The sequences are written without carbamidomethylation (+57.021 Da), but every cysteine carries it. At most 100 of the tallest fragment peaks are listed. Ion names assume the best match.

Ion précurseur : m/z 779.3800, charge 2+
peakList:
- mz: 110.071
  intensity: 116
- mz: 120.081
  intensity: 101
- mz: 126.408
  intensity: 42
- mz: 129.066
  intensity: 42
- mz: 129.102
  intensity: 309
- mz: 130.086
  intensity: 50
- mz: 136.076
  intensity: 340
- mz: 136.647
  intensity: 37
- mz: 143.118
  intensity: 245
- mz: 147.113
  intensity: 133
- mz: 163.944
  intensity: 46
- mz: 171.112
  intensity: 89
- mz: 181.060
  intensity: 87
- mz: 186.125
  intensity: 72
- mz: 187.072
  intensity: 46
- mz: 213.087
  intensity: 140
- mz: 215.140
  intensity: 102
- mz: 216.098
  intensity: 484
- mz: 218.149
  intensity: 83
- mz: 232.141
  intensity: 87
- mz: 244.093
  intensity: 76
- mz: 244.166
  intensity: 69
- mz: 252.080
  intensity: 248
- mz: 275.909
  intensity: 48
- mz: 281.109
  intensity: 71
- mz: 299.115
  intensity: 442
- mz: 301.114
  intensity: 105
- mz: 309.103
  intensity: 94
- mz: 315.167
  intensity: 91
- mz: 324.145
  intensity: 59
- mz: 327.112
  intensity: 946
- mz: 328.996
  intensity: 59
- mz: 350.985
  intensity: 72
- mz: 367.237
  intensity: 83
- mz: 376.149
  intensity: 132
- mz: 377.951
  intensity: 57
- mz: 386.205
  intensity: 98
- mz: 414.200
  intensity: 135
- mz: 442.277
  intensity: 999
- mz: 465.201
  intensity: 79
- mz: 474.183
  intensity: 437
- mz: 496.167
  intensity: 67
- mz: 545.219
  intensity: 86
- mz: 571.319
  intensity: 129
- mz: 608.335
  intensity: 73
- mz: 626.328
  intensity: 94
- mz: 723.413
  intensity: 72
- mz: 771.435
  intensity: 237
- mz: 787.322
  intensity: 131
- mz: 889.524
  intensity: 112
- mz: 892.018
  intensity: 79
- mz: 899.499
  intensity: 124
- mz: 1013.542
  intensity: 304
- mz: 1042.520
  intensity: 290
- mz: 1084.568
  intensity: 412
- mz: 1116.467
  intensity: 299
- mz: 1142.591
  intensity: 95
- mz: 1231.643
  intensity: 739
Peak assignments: 232.141: y2; 442.277: y4; 571.319: y5; 771.435: y7; 899.499: y8; 1013.542: y9; 1084.568: y10; 1231.643: y11; 327.112: b2; 474.183: b3; 545.219: b4; 787.322: b6; 1116.467: b9; 309.103: b2-H2O; 299.115: a2; 143.118: internal LG-CO; 171.112: internal LG; 216.098: internal QS; 110.071: H immonium; 120.081: F immonium
Candidate: [Acetyl]-M[Oxidation]HFANQSIEPLGR
Reliability: 99%
Theoretical neutral mass: 1556.7406 Da
Precursor error: +3.1 ppm
Matched intensity: 63%
Backbone bonds with an ion: 8 of 12
From protein: Cilia- and flagella-associated protein 36 (CFAP36, Q96G28)
Taxon: Homo sapiens
Stretches of unproven order: M1-H2, S7-I8, P10-L11, G12-R13

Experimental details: The sample material stems from Homo sapiens. Proteins were digested with trypsin. Fragmentation | HCD.